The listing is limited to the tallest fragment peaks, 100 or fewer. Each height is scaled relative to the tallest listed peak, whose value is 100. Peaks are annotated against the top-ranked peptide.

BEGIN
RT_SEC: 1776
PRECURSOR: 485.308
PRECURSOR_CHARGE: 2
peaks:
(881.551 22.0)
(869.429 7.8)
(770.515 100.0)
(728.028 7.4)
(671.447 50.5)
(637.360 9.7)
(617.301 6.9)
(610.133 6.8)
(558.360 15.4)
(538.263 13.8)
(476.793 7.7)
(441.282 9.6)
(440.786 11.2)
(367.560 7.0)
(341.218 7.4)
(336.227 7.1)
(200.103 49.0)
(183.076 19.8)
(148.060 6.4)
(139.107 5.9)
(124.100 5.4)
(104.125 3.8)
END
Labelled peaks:
y5: 558.360
y6 +L: 671.447
y6++: 336.227
y7 +V: 770.515
b2 +AQ: 200.103
y8-NH3: 881.551
y8-NH3++: 441.282
b2-NH3: 183.076
prec-NH3++: 476.793
internal QVL: 341.218
Sequences that fit:
* AQVLNLIAK, probability 0.90
PTMs: none; Calculated mass: 968.6019 Da; Share of listed intensity explained: 76%; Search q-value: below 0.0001; Observed mass: 968.601 Da; Order not shown by the fragments: A1-Q2, N5-K9

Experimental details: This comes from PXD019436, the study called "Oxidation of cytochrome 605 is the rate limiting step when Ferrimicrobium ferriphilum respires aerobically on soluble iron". This one is from Ferrimicrobium acidiphilum DSM 19497. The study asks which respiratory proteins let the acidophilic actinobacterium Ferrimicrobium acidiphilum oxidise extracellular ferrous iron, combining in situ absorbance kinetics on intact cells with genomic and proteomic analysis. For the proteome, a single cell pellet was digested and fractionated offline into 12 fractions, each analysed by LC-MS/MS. Cells lysed in 1% SDS with sonication, reduced with TCEP, alkylated with iodoacetamide, chloroform-methanol precipitated, trypsin digested, SepPak cleaned, basic reverse phase fractionated into 12 fractions; nano C18 LC on Orbitrap Fusion, DDA HCD. Enzyme: trypsin. Instrument: Orbitrap Fusion; fragmentation: HCD.